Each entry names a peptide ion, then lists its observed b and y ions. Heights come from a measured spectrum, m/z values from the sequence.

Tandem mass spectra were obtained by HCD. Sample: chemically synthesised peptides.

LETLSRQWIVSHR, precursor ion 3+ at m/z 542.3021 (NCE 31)
175.119 8 y1
243.134 18 b2
249.643 1 y4 2+
312.178 1 y2
344.182 4 b3
399.210 8 y3
498.278 20 y4
507.772 1 b8 2+
541.304 2 y8 2+
584.820 15 y9 2+
611.362 6 y5
641.362 14 y10 2+
691.886 100 y11 2+
756.408 31 y12 2+
797.442 2 y6
828.457 3 b7
925.500 1 y7
1014.537 3 b8

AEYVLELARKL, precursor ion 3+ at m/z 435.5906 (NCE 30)
132.102 5 y1
201.087 49 b2
260.197 5 y2
300.713 7 y5 2+
364.150 7 b3
365.235 12 y6 2+
416.298 7 y3
421.777 54 y7 2+
463.219 2 b4
471.311 28 y8 2+
487.335 33 y4
552.842 32 y9 2+
600.419 55 y5
617.364 5 y10 2+
729.462 74 y6
842.546 100 y7
941.614 11 y8

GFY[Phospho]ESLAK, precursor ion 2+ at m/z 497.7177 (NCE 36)
147.113 97 y1
205.097 29 b2
218.150 99 y2
331.234 27 y3
418.266 49 y4
448.127 32 b3
469.207 29 y7 2+
547.309 41 y5
577.169 4 b4
664.201 7 b5
790.338 100 y6

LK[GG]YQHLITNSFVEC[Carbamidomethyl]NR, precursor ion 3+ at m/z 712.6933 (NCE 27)
175.119 5 y1
289.162 4 y2
339.155 5 y5 2+
356.229 13 b2
392.709 44 b5 2+
412.690 5 y6 2+
449.193 21 y3
449.251 52 b6 2+
456.206 2 y7 2+
505.793 27 b7 2+
513.227 1 y8 2+
519.293 4 b3
556.317 16 b8 2+
563.751 2 y9 2+
578.235 79 y4
613.338 15 b9 2+
647.351 7 b4
656.854 28 b10 2+
677.304 100 y5
730.388 9 b11 2+
745.364 13 y12 2+
779.922 4 b12 2+
784.410 26 b5
824.372 50 y6
844.444 2 b13 2+
890.925 22 y14 2+
897.494 24 b6
911.404 42 y7
1010.578 21 b7
1011.994 11 y15 2+
1025.447 36 y8
1111.626 4 b8
1126.495 58 y9
1225.669 4 b9
1239.579 20 y10
1312.701 3 b10
1352.663 5 y11
1459.769 2 b11

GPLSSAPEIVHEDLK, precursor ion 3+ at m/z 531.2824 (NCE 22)
147.113 1 y1
155.081 23 b2
260.197 19 y2
268.166 16 b3
355.198 6 b4
442.230 3 b5
513.267 3 b6
540.290 26 y9 2+
575.809 14 y10 2+
619.325 35 y11 2+
641.325 4 y5
662.841 100 y12 2+
666.825 18 b13 2+
719.383 47 y13 2+
740.394 3 y6
1079.573 5 y9

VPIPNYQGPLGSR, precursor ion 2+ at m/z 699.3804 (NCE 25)
197.128 29 b2
310.213 21 b3
319.172 3 y3
544.778 98 y10 2+
586.331 6 y6
601.320 17 y11 2+
649.846 23 y12 2+
714.389 5 y7
812.430 2 b7
869.452 1 b8
877.453 4 y8
991.496 3 y9
1079.588 2 b10
1088.548 100 y10
1201.632 11 y11
1298.685 3 y12

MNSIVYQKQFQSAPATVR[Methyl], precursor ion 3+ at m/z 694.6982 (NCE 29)
189.135 10 y1
246.091 43 b2
279.174 19 y5 2+
314.692 2 y6 2+
333.123 32 b3
389.251 3 y3
446.207 9 b4
460.288 7 y4
545.275 2 b5
557.341 100 y5
623.849 32 y11 2+
628.378 23 y6
687.878 18 y12 2+
715.410 55 y7
769.410 56 y13 2+
818.944 73 y14 2+
843.468 28 y8
875.486 15 y15 2+
919.002 34 y16 2+
976.023 9 y17 2+
990.537 33 y9
1092.551 3 b9
1118.595 28 y10
1239.619 2 b10
1246.690 11 y11

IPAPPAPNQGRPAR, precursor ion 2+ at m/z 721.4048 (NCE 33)
175.119 14 y1
211.144 11 b2
282.181 7 b3
343.209 8 y3
379.234 5 b4
532.291 6 y10 2+
547.324 2 b6
580.818 100 y11 2+
616.336 18 y12 2+
664.863 48 y13 2+
895.486 8 y8
1063.576 9 y10
1099.601 3 b11
1160.628 6 y11
1231.665 6 y12

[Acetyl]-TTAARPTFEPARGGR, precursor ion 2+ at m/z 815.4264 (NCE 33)
175.119 38 y1
232.140 7 y2
245.113 7 b2
289.162 28 y3
316.150 58 b3
387.187 23 b4
543.289 72 b5
544.286 22 y10 2+
613.353 59 y6
622.336 6 y11 2+
640.341 8 b6
671.349 33 b12 2+
693.373 6 y13 2+
728.371 60 b14 2+
741.389 7 b7
888.457 12 b8
990.512 7 y9
1017.500 100 b9
1087.564 39 y10

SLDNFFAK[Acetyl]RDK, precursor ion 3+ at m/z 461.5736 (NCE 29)
147.113 4 y1
201.123 15 b2
316.150 2 b3
330.195 3 y5 2+
403.730 9 y6 2+
418.241 5 y3
477.264 19 y7 2+
534.285 24 y8 2+
588.346 9 y4
591.799 100 y9 2+
648.341 10 y10 2+
659.383 23 y5
806.452 23 y6
953.520 6 y7

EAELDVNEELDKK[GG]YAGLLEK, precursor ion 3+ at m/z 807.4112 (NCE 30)
147.113 10 y1
201.087 33 b2
276.155 16 y2
330.130 28 b3
389.239 19 y3
443.214 2 b4
502.324 4 y4
518.295 3 y8 2+
558.241 4 b5
559.345 18 y5
582.343 10 y9 2+
630.382 17 y6
639.856 7 y10 2+
657.309 2 b6
696.398 9 y11 2+
760.920 15 y12 2+
793.445 17 y7
825.441 20 y13 2+
882.462 72 y14 2+
931.997 55 y15 2+
989.510 100 y16 2+
1035.583 10 y8
1046.052 42 y17 2+
1110.573 23 y18 2+
1146.092 4 y19 2+
1163.678 7 y9
1278.705 6 y10
1391.789 3 y11
1520.832 2 y12

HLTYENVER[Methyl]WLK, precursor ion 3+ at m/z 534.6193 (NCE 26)
147.113 22 y1
251.150 41 b2
260.197 3 y2
308.700 4 y4 2+
352.198 2 b3
422.756 3 y6 2+
479.777 12 y7 2+
544.298 3 y8 2+
578.791 12 b9 2+
625.830 8 y9 2+
644.304 9 b5
671.831 30 b10 2+
676.354 100 y10 2+
728.373 27 b11 2+
732.896 76 y11 2+
745.436 15 y5
758.347 13 b6
844.504 4 y6
958.547 3 y7
1087.589 2 y8